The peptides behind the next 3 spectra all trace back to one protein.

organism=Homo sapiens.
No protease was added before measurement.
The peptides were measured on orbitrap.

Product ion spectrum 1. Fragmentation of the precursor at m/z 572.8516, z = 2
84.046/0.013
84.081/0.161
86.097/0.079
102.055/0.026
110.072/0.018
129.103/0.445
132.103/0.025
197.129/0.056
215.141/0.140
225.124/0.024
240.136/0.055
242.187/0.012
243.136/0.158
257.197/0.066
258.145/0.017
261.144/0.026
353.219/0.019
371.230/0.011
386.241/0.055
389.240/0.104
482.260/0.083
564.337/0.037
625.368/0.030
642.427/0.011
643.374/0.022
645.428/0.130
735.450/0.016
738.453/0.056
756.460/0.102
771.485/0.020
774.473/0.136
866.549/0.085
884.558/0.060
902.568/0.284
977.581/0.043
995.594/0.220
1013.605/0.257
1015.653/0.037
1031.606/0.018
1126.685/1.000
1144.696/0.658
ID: ELKEKKKEL
Estimated confidence: 0.99
What each peak is:
84.046 E-H2O immonium
84.081 K-NH3 immonium
86.097 L/I immonium
102.055 a1
132.103 y1
215.141 a2
225.124 b2-H2O
240.136 int KE-H2O
242.187 int LK
243.136 b2
257.197 int KK
258.145 int KE
261.144 y2
353.219 b3-H2O
371.230 b3
386.241 int KEK
389.240 y3
482.260 b4-H2O
564.337 prec-NH3++
645.428 y5
738.453 b6-H2O
756.460 b6
774.473 y6
866.549 b7-H2O
884.558 b7
902.568 y7
995.594 b8-H2O
1013.605 b8
1015.653 y8
1144.696 prec

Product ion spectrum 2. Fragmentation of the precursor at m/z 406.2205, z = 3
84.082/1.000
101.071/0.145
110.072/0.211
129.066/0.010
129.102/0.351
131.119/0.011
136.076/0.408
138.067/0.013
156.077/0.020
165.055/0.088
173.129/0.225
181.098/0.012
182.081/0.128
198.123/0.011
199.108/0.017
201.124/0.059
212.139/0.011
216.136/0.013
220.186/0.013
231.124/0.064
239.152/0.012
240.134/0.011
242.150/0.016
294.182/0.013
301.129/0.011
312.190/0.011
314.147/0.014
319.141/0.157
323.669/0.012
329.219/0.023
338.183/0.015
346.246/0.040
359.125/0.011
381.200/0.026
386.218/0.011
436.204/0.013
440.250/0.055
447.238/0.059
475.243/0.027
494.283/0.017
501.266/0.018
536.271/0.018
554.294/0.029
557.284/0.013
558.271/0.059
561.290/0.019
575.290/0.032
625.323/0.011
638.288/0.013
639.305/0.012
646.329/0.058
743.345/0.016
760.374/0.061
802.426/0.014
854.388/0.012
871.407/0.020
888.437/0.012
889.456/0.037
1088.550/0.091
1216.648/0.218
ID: KSLQNAQKHY
Estimated confidence: 0.99
What each peak is:
84.082 K-NH3 immonium
101.071 Q immonium
110.072 H immonium
136.076 Y immonium
182.081 y1
198.123 b2-H2O
199.108 b2-NH3
216.136 b2
301.129 y2-H2O
312.190 b3-NH3
314.147 int QNA
319.141 y2
323.669 y5++
329.219 b3
436.204 y7-NH3++
440.250 b4-NH3
447.238 y3
501.266 y8++
536.271 y9-NH3++
554.294 b5-NH3
557.284 y4-H2O
558.271 y4-NH3
575.290 y4
625.323 b6-NH3
646.329 y5
743.345 y6-NH3
760.374 y6
871.407 y7-NH3
888.437 y7
1088.550 y9
1216.648 prec

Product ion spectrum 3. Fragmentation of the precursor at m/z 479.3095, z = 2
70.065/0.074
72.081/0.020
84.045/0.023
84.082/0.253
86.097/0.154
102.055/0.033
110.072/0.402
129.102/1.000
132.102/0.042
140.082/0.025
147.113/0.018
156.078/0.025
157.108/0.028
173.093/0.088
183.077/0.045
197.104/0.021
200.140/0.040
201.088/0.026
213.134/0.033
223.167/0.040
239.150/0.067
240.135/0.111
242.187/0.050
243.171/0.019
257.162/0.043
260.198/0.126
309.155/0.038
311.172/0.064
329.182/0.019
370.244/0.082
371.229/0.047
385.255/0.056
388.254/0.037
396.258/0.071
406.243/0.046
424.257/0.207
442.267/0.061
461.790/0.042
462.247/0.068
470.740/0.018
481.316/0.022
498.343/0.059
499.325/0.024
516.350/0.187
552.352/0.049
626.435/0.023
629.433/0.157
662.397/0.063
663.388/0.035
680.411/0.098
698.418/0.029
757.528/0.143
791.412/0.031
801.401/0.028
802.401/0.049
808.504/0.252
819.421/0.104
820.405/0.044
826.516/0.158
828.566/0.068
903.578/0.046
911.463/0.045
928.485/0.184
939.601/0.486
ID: EAKIKQKL
Estimated confidence: 0.99
What each peak is:
84.045 E-H2O immonium
84.082 K-NH3 immonium
86.097 L/I immonium
102.055 a1
132.102 y1
173.093 a2
183.077 b2-H2O
201.088 b2
242.187 y2-H2O
243.171 y2-NH3
260.198 y2
311.172 b3-H2O
329.182 b3
370.244 y3-H2O
371.229 y3-NH3
385.255 int KQK
388.254 y3
424.257 b4-H2O
442.267 b4
498.343 y4-H2O
499.325 y4-NH3
516.350 y4
552.352 b5-H2O
629.433 y5
680.411 b6-H2O
698.418 b6
757.528 y6
808.504 b7-H2O
826.516 b7
828.566 y7

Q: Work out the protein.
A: Structural maintenance of chromosomes protein 1A (SMC1A, Q14683).

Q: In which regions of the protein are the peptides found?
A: ELKEKKKEL (262-270), KSLQNAQKHY (317-326), EAKIKQKL (418-425).

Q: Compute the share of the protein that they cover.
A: The covered part amounts to 27 of 1233 residues (2%).